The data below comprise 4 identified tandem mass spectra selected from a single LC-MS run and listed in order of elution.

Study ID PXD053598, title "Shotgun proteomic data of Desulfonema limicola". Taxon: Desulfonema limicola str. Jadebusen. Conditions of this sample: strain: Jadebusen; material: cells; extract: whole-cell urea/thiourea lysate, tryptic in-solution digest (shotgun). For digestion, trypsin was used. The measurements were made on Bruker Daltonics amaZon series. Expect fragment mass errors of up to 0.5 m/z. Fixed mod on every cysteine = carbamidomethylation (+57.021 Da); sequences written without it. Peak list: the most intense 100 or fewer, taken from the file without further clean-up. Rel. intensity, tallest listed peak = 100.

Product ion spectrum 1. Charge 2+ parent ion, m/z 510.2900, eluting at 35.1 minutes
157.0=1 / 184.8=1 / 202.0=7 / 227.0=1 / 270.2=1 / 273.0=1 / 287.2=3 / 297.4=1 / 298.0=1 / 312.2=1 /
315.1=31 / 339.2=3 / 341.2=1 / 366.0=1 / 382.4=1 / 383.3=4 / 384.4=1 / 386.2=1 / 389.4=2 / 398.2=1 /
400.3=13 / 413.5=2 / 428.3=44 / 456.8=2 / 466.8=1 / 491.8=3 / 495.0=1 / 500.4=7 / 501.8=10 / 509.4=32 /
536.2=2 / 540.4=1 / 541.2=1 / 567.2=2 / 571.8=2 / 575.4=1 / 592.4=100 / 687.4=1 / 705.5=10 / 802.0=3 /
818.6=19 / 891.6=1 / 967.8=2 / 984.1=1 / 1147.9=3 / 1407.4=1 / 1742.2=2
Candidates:
  SNLIPPHGGK (90%)
Modifications: none
Formula: C45H74N14O13
Calculated monoisotopic mass: 1018.5560 Da
Protein's organism: Desulfonema limicola
Order not fixed by the main ion series: S1-N2, P5-K10
Ions assigned:
ion	m/z
b2+	202.0
a3+	287.2
b3+	315.1
a4+	400.3
b4+	428.3
y6+	592.4
y7+	705.5
y8+	818.6

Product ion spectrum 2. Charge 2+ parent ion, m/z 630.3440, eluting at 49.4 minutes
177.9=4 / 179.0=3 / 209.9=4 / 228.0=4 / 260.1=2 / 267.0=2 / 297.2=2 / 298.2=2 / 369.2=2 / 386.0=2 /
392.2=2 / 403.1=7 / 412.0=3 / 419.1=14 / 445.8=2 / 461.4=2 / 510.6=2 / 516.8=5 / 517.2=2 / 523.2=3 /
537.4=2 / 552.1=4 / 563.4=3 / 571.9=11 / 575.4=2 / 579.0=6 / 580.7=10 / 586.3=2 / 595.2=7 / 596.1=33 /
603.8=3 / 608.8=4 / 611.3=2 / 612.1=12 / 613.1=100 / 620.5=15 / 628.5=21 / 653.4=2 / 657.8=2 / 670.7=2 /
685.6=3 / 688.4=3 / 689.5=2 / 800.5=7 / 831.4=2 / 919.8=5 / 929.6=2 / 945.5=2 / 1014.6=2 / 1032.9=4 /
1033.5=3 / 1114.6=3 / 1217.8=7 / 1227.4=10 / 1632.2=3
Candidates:
  VQSEKLDEALK (90%)
Modifications: none
Formula: C54H94N14O20
Calculated monoisotopic mass: 1258.6769 Da
Protein's organism: Desulfonema limicola
Order not fixed by the main ion series: S3-K5, A9-K11
Ions assigned:
ion	m/z
b2+	228.0
b3-H2O+	297.2
b3-NH3+	298.2
y9++	516.8
y10-H2O++	571.9
y10++	580.7
b6+	685.6
y6+	688.4
y6+ M+1	689.5
b7+	800.5
b8+	929.6
y9-H2O+	1014.6

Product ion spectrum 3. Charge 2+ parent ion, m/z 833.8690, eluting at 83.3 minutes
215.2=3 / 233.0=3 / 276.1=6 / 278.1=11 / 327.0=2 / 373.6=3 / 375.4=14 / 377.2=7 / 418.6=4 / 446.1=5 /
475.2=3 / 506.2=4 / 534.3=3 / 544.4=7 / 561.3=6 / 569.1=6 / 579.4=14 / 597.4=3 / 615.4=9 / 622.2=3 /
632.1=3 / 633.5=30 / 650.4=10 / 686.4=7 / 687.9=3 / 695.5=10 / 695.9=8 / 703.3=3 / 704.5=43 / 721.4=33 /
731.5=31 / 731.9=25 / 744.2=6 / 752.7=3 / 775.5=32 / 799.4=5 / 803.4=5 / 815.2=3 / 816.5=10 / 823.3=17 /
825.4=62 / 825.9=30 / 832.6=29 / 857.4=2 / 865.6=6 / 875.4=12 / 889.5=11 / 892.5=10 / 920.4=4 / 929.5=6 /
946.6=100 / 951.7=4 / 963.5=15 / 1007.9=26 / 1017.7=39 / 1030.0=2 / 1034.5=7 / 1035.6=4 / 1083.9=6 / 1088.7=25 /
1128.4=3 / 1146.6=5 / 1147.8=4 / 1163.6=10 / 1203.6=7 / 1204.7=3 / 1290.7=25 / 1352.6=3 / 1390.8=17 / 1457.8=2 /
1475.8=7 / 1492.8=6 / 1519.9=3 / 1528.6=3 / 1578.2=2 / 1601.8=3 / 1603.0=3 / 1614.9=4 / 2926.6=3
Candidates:
  YNVSDAAGNAAEEVTR (99%)
Modifications: none
Formula: C68H107N21O28
Calculated monoisotopic mass: 1665.7594 Da
Protein's organism: Desulfonema limicola
Order not fixed by the main ion series: none
Ions assigned:
ion	m/z
y2+	276.1
b2+	278.1
y3+	375.4
b3+	377.2
b5-H2O+	561.3
b5+	579.4
y5-H2O+	615.4
y5+	633.5
b6+	650.4
y14++	695.5
b7-H2O+	703.3
y6+	704.5
b7+	721.4
y15++	752.7
y7+	775.5
parent-NH3++	825.9
b9-NH3+	875.4
y8+	889.5
b9+	892.5
y9-NH3+	929.5
y9+	946.6
b10+	963.5
y10+	1017.7
b11+	1034.5
b11+ M+1	1035.6
y11+	1088.7
b12-NH3+	1146.6
b12+	1163.6
y12+	1203.6
y12+ M+1	1204.7
y13+	1290.7
b15-NH3+	1475.8
b15+	1492.8

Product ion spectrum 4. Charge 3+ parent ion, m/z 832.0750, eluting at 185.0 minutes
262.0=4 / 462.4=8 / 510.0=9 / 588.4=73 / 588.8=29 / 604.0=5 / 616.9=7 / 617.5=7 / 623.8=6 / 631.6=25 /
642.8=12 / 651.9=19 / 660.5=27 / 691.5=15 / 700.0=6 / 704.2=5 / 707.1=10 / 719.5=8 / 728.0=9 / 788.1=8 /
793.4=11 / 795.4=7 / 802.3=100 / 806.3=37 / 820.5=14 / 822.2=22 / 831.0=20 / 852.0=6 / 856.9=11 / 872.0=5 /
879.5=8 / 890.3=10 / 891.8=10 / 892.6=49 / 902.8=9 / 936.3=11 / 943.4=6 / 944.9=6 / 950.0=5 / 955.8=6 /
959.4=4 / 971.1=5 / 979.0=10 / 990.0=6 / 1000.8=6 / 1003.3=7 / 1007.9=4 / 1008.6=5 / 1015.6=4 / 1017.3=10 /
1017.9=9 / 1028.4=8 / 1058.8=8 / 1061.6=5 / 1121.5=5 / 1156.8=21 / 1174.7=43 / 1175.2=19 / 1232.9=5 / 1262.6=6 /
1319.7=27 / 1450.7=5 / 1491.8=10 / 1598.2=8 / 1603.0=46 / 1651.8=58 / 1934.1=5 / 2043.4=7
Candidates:
  HETPLLNQLESGPWPSFVSDLK (99%)
Modifications: none
Formula: C114H172N28O35
Calculated monoisotopic mass: 2493.2540 Da
Protein's organism: Desulfonema limicola
Order not fixed by the main ion series: H1-P4, N7-S11, G12-W14, S16-F17, S19-L21
Ions assigned:
ion	m/z
y4+	462.4
b10++ or y10++	588.4
y11++	616.9
b11++	631.6
y12++ or b12++	660.5
b6+	691.5
b13-H2O++	700.0
y7+	795.4
b14++	802.3
y8+	892.6
y16++	902.8
y17-H2O++	950.0
y18++	1015.6
b18++	1017.3
b9-H2O+	1028.4
y9-NH3+	1061.6
b21++	1174.7
y11+	1232.9
b11+	1262.6
y12+ or b12+	1319.7
b14+	1603.0
b17+	1934.1